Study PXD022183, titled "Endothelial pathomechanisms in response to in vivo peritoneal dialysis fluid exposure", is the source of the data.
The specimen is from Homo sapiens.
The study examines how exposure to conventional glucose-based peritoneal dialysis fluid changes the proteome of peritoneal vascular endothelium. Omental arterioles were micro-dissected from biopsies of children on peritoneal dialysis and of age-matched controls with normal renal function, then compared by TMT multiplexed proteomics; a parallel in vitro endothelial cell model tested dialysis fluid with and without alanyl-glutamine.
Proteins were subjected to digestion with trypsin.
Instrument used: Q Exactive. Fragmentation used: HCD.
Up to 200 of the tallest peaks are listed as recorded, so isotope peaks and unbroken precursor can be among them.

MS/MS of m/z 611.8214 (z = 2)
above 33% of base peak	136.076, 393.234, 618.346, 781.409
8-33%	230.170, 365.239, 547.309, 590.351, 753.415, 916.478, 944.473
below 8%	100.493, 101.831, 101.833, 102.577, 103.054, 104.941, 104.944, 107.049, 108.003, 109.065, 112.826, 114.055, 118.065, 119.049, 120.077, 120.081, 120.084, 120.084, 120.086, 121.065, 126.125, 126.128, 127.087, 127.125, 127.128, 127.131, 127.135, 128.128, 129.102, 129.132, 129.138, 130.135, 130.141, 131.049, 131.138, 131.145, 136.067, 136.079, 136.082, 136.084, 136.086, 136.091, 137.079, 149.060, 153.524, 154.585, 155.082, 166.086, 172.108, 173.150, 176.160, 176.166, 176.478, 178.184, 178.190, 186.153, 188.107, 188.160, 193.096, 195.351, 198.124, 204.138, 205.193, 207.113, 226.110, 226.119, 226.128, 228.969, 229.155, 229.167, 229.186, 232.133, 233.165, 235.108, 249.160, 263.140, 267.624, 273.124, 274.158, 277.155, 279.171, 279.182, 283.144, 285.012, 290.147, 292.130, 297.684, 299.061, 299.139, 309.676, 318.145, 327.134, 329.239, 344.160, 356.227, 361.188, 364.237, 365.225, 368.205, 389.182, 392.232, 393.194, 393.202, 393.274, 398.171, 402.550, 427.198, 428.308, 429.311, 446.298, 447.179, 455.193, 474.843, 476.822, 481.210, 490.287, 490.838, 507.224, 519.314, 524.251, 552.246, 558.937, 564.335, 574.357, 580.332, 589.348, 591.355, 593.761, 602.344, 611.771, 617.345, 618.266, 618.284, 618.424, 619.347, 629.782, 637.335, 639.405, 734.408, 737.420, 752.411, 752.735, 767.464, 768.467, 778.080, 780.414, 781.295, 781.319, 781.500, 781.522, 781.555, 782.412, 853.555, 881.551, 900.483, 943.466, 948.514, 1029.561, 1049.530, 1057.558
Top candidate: [TMT6plex]-YPGAYYIF 0.99
Mods: a TMT 6/10/11-plex tag on the N-terminus
Chemical formula: C60[13C]4H84N9[15N]O14
Theoretical neutral mass: 1221.6273 Da
Precursor error: +0.8 ppm
Share of listed intensity explained: 90%
Cleavages seen: 7 of 7
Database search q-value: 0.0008
Organism: Homo sapiens
Peptide ends: one end was not made by the enzyme
Order not shown by the fragments: none
Explained peaks:
166.086 y1 +F
279.171 y2 +I
393.234 b1 +[TMT6plex]-Y
490.287 b2 +P
547.309 b3 +G
618.346 b4 +A
781.409 b5 +Y
944.473 b6 +Y
1057.558 b7 +I
365.239 a1
519.314 a3
590.351 a4
753.415 a5
916.478 a6
1029.561 a7
127.087 internal PG-CO
155.082 internal PG
207.113 internal AY-CO
226.119 internal PGA
235.108 internal AY
249.160 internal YI-CO
277.155 internal YI
292.130 internal GAY
299.139 internal YY-CO
327.134 internal YY
389.182 internal PGAY
398.171 internal AYY
455.193 internal GAYY
552.246 internal PGAYY
120.081 immonium F
136.076 immonium Y
230.170 cleaved tag
126.125 reporter ion
126.128 reporter ion
127.125 reporter ion
127.128 reporter ion
127.131 reporter ion
127.135 reporter ion
128.128 reporter ion
129.132 reporter ion
129.138 reporter ion
130.135 reporter ion
130.141 reporter ion
131.138 reporter ion
131.145 reporter ion
591.355 a4 13C
619.347 b4 13C